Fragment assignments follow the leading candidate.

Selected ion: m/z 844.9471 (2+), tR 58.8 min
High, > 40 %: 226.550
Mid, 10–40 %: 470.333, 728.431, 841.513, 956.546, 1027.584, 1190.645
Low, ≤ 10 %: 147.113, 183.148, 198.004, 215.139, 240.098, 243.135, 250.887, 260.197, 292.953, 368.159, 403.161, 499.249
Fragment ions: 147.113: y1 +K | 260.197: y2 +L | 470.333: y4 +PI | 728.431: y8 | 841.513: y9 +I | 956.546: y10 +D | 1027.584: y11 +A | 1190.645: y12 +Y | 243.135: b2 +IE | 499.249: b4 +QQ | 215.139: a2
Peptide: IEQQYADIGGGSPILK
Reliability: 0.99
Precursor error: +0.9 ppm; Share of listed intensity explained: 53%; Bonds covered: 9 of 15; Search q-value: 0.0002; Observed mass: 1687.880 Da

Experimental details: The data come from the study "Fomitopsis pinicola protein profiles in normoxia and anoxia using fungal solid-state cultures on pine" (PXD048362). This one is from Fomitopsis pinicola. Protease used: trypsin. Data acquired on Orbitrap Exploris 480.